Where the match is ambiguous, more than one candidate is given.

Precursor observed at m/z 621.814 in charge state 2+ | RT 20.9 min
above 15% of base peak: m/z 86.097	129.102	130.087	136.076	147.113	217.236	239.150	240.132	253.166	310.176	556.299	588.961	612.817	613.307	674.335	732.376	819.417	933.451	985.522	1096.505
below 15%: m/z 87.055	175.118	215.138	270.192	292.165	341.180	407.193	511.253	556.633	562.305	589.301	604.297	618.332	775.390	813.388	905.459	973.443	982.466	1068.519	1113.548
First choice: LRYANNSNYK (0.99)
Mods: none; Theoretical neutral mass: 1241.6153 Da; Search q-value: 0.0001; Measured neutral mass: 1241.613 Da
Ion assignments:
* 86.097 = imm. L/I
* 87.055 = imm. N
* 129.102 = y1-H2O
* 130.087 = y1-NH3
* 136.076 = imm. Y
* 147.113 = y1
* 253.166 = b2-NH3
* 270.192 = b2
* 292.165 = y2-H2O
* 310.176 = y2
* 407.193 = y3-NH3
* 511.253 = y4
* 612.817 = precursor-H2O++
* 613.307 = precursor-NH3++
* 618.332 = b5
* 732.376 = b6
* 819.417 = b7
* 905.459 = a8
* 933.451 = b8
* 973.443 = y8
* 1068.519 = a9
* 1096.505 = b9

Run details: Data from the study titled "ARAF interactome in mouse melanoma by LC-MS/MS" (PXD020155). The biological source of the sample is Mus musculus. The sample was digested using trypsin. The instrument was Q Exactive HF-X, and the fragmentation method was HCD.